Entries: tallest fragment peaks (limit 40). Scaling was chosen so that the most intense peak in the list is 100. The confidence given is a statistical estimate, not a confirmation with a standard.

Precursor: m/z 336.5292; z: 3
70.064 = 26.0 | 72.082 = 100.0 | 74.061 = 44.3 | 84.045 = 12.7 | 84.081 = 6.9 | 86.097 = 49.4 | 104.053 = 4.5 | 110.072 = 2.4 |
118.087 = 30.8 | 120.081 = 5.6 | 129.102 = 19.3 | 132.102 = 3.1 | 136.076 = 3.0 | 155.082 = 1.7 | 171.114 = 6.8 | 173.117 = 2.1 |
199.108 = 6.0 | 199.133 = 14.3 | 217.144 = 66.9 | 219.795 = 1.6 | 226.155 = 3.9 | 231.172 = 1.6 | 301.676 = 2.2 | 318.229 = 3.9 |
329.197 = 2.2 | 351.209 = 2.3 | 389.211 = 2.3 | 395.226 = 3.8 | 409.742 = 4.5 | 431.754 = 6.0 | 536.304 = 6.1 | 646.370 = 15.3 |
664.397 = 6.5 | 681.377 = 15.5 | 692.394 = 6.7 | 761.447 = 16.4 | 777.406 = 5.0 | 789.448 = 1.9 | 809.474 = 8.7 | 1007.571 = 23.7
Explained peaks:
- 118.087: y1 +V
- 231.172: y2 +I
- 681.377: y5 +YRM
- 809.474: y6 +K
- 199.108: b2 +TP
- 646.370: b5 +KYR
- 777.406: b6 +M
- 389.211: b6 2+
- 74.061: a1
- 171.114: a2
- 1007.571: parent
- 226.155: internal PK
- 789.448: internal PKYRMI
- 70.064: immonium P
- 72.082: immonium V
- 84.081: immonium K-NH3
- 86.097: immonium L/I
- 104.053: immonium M
- 136.076: immonium Y
Proposed peptide: TPKYRMIV
Estimated probability: 98%
Modified residues: none | Precursor error: +2.4 ppm | Share of listed intensity explained: 65% | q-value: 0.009 | From protein: Large ribosomal subunit protein uL18 (RPL5, P46777) | Organism: Homo sapiens | Neutral mass: 1006.566 Da | Residues the ladder does not order: T1-P2, Y4-R5

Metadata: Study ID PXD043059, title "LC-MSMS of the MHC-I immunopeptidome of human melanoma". Biological source: Homo sapiens. Proteolytic digestion was not part of the sample preparation. MS/MS acquired on orbitrap.